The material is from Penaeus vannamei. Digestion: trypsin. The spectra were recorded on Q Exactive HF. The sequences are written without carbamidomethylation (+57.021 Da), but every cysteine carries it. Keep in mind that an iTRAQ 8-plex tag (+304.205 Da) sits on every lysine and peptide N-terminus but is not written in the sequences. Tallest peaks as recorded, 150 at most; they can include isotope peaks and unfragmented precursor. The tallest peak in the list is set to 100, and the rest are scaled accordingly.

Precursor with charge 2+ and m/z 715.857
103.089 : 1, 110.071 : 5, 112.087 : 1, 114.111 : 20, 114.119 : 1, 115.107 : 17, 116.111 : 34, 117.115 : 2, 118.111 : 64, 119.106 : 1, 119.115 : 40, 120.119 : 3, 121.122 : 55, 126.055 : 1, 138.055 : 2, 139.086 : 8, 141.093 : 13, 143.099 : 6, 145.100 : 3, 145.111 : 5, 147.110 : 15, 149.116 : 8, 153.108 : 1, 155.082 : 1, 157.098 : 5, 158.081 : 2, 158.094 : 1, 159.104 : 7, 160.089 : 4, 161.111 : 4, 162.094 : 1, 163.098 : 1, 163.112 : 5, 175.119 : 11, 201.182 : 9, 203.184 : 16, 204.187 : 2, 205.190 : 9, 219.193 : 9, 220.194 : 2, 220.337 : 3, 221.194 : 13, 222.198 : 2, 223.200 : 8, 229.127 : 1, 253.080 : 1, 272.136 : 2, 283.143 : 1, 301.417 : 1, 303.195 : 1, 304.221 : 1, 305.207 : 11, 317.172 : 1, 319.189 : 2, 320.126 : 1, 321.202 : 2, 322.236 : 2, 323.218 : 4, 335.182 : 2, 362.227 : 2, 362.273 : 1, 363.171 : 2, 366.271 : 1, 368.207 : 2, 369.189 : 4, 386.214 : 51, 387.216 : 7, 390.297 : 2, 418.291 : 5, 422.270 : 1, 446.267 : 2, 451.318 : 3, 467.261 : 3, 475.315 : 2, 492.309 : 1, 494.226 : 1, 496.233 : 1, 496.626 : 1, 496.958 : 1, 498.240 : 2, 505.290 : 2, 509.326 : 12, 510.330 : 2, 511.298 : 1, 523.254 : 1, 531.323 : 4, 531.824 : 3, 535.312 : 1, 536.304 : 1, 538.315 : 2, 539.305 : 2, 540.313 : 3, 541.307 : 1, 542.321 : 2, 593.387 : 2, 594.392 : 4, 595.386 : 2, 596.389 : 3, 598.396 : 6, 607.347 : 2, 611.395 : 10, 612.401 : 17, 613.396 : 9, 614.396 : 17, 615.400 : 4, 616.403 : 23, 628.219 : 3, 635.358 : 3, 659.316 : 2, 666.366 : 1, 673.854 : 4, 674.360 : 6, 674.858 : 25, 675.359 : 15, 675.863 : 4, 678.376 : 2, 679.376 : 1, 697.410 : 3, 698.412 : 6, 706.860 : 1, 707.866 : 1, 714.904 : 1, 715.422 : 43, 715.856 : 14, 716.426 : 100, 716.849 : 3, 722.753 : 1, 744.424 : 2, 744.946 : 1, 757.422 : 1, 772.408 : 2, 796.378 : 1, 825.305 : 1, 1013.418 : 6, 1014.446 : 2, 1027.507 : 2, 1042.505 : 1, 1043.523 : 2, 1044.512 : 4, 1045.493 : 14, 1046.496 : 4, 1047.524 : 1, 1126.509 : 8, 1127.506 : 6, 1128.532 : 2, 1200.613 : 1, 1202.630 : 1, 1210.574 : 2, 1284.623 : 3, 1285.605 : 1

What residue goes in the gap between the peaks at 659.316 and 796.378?
Gap of 137.062 observed, consistent with residue mass 137.059 for histidine (H).

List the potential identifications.
LGCHGTDPNR (95%)

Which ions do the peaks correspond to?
{"118.111": "reporter", "121.122": "reporter", "386.214": "y3", "119.115": "reporter", "116.111": "reporter", "114.111": "reporter", "115.107": "reporter", "715.856": "precursor^2", "1045.493": "b7", "175.119": "y1", "387.216": "y3+i", "1013.418": "y9", "418.291": "b1", "110.071": "H immonium", "1046.496": "b7+i", "369.189": "y3-17", "120.119": "reporter", "635.358": "b3", "607.347": "a3", "117.115": "reporter", "475.315": "b2", "1027.507": "b7-18", "390.297": "a1", "772.408": "b4", "272.136": "y2-17", "659.316": "y6", "523.254": "b7^2", "119.106": "reporter", "796.378": "y7", "158.094": "y1-17", "112.087": "R-17 immonium", "114.119": "reporter", "706.860": "precursor-18^2"}

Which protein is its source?
Carboxypeptidase A2-like (C7M84_015306, A0A423U9K3), residues 272 to 281.

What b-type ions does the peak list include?
b1, b2, b3, b4 and b7.

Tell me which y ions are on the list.
y1, y3, y6, y7 and y9.